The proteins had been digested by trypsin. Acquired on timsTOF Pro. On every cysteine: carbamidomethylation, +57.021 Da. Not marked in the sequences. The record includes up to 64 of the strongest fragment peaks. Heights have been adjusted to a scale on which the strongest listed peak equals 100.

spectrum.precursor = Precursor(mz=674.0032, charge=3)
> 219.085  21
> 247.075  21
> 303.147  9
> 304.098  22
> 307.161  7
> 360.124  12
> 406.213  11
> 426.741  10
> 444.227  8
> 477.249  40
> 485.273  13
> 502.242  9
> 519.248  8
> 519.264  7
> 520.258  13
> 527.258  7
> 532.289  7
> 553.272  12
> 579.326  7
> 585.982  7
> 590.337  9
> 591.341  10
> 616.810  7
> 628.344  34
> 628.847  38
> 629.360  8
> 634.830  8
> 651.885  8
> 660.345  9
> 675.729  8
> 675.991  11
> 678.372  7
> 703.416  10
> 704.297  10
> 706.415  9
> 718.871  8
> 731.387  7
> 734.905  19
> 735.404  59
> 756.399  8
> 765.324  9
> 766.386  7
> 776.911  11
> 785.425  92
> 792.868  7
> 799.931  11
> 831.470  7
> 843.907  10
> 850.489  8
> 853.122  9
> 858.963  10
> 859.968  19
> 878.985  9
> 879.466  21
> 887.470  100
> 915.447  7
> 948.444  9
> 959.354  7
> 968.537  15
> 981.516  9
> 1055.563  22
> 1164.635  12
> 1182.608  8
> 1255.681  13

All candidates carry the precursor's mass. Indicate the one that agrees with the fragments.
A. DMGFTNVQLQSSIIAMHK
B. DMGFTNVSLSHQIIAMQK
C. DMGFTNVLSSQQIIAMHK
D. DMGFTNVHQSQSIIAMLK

B
Match counts for b and y ions: 9 for A, 16 for B, 11 for C and 9 for D.

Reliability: very strong, 99%
Peak assignments: 406.213 -> y_3; 477.249 -> y_4; 590.337 -> y_5; 703.416 -> y_6; 831.470 -> y_7; 968.537 -> y_8; 1055.563 -> y_9; 1255.681 -> y_11; 628.344 -> y_11^2; 734.905 -> y_13^2; 785.425 -> y_14^2; 858.963 -> y_15^2; 887.470 -> y_16^2; 247.075 -> b_2; 304.098 -> b_3; 765.324 -> b_7; 776.911 -> y_14-17^2; 444.227 -> internal-IAMQ; 628.847 -> y_11^2 13C